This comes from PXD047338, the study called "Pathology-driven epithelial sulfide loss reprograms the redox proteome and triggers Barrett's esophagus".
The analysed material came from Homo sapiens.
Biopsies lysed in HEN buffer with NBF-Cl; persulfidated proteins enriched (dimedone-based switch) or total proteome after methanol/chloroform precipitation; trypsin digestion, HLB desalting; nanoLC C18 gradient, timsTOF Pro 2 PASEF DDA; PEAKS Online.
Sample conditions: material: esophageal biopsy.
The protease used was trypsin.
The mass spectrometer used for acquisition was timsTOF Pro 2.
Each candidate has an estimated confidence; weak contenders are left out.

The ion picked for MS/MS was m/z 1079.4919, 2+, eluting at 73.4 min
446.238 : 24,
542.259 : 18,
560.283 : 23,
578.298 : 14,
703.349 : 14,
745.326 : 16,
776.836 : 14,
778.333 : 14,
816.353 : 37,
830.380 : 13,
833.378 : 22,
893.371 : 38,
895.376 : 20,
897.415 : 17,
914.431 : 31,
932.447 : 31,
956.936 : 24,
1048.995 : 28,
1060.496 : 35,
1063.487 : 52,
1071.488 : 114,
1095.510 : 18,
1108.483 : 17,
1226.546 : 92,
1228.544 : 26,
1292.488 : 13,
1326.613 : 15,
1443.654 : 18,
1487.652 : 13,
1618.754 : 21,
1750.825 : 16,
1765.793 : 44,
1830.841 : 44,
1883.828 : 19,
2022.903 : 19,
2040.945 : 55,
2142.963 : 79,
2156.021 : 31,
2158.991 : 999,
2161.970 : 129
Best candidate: ETFGVNNAVYGIDAM(+15.99)NPSSR (0.90)
PTMs: oxidation on M15
Calculated monoisotopic mass: 2156.9797 Da
Mass error: -4.8 ppm
Explained intensity: 16%
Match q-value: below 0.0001
From protein: Eukaryotic translation initiation factor 3 subunit J (EIF3J, O75822)
Residues: 134-153
Measured neutral mass: 2156.969 Da
Order not fixed by the main ion series: E1-A8, G11-I12, D13-M15, P17-R20
Fragment annotation: {"1226.546": "y11", "1063.487": "y10", "893.371": "y8", "816.353": "b8-NH3", "932.447": "b9", "914.431": "b9-H2O", "446.238": "y4", "560.283": "y5", "833.378": "b8", "1095.510": "b10"}